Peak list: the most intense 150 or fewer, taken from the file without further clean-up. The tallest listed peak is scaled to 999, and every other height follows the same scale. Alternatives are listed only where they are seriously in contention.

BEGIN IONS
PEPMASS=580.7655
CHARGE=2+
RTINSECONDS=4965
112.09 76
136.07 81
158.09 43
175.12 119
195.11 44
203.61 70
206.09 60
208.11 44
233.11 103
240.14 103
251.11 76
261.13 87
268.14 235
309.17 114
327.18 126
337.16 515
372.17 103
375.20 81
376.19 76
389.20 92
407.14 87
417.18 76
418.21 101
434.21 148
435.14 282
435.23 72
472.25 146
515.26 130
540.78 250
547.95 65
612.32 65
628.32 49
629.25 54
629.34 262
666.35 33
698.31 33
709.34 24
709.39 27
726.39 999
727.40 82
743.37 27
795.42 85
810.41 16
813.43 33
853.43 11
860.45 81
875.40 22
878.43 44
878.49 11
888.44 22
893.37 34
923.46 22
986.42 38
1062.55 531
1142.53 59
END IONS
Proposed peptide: (pyro)-QRS(ph)PPPPYR, secure, 99%
PTMs: cyclisation to pyroglutamate on the N-terminus and phosphorylation on S3
Monoisotopic mass: 1159.5176 Da
Mass error: -1.0 ppm
Bonds covered: 6 of 8
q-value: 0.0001
Order not fixed by the main ion series: Q1-R2, P7-Y8
Assigned peaks:
- 175.12: y1
- 435.23: y3
- 629.34: y5
- 726.39: y6
- 268.14: b2
- 435.14: b3
- 629.25: b5
- 986.42: b8
- 158.09: y1-NH3
- 418.21: y3-NH3
- 515.26: y4-NH3
- 612.32: y5-NH3
- 795.42: y7-H3PO4
- 251.11: b2-NH3
- 337.16: b3-H3PO4
- 434.21: b4-H3PO4
- 628.32: b6-H3PO4
- 888.44: b8-H3PO4
- 240.14: a2
- 407.14: a3
- 195.11: internal PP
- 112.09: R-NH3 immonium
- 727.40: y6 isotope

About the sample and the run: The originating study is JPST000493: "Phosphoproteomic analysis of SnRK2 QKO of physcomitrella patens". Conditions of this sample: organism: Physcomitrella patens. Digestion of the proteins employed trypsin. The peptides were measured on TripleTOF 5600.